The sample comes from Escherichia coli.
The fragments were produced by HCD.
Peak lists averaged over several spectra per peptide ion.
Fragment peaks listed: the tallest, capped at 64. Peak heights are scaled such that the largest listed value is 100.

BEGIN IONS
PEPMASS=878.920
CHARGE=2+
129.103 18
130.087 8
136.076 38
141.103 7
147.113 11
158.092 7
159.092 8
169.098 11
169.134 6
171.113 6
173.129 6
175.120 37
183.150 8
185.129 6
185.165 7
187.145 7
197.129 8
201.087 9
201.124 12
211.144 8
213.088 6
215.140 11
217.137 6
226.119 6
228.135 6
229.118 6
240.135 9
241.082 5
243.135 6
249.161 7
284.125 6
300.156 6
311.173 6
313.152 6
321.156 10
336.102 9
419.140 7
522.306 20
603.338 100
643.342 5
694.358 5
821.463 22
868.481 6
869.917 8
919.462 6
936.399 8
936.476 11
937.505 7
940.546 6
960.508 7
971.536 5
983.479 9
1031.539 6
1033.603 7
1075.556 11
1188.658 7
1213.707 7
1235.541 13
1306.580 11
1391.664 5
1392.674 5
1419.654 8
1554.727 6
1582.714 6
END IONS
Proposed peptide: C(+57.02)FT(+27.99)DIRDGIEALYR
Est. probability: 0.60
Also possible: (+27.99)-C(+57.02)FTDIRDGIEALYR (confidence 0.40)
The doubt is over which residue is modified.
Source protein: Bifunctional polymyxin resistance protein ArnA (arnA, P77398)
Peak annotations (best match):
y10(2+) 603.34
immonium Y 136.08
y1 175.12
y7 821.46
y4 522.31
b10 1235.54
internal DI-CO 201.12
internal IE-CO 215.14
b11 1306.58
y8 936.48
y9-NH3 1075.56
y2-NH3 321.16
internal EA 201.09
b7 936.40
p-H2O(2+) 869.92
b12 1419.65
y10-NH3 1188.66
y1-NH3 158.09
b3-H2O 419.14
internal GI 171.11
a13 1554.73
internal IE 243.14
internal AL 185.13
internal DI 229.12
internal GIE 300.16
b13 1582.71
y8-NH3 919.46
a12 13C 1392.67
a12 1391.66